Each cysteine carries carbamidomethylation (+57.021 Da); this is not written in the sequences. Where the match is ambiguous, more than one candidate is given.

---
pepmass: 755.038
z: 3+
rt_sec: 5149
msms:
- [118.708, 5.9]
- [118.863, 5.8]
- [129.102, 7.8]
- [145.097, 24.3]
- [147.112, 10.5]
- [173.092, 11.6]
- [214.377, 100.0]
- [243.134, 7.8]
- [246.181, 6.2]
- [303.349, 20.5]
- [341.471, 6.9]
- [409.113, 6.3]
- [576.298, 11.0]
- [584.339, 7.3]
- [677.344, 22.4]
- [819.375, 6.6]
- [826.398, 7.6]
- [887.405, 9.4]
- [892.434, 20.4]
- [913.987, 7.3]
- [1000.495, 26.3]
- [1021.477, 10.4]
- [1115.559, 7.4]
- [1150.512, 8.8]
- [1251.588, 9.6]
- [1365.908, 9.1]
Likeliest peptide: TADELKDNLLEESQTSNEVK
Match confidence: 99%
Next best: none
Modified residues: none
Share of listed intensity explained: 47%
Bonds covered: 10 of 19
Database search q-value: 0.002
Source protein: Chemotaxis protein (NAMH_1397, B9L601)
Order not shown by the fragments: T1-A2, D3-N8, S13-Q14, S16-E18
Peak labels:
* 129.10 = y1-H2O
* 145.10 = a2
* 147.11 = y1
* 173.09 = b2
* 243.13 = int EL
* 246.18 = y2
* 576.30 = y5
* 677.34 = y6
* 887.41 = b8
* 892.43 = y8
* 1000.50 = b9
* 1021.48 = y9
* 1150.51 = y10

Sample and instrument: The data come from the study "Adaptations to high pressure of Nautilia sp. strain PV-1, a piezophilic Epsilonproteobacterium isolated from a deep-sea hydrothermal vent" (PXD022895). The sample was obtained from Nautilia sp. PV-1. Sample details: strain: PV-1; material: cells; genome: NZ_CP026530. Proteolytic enzyme: trypsin. Instrument | Q Exactive HF.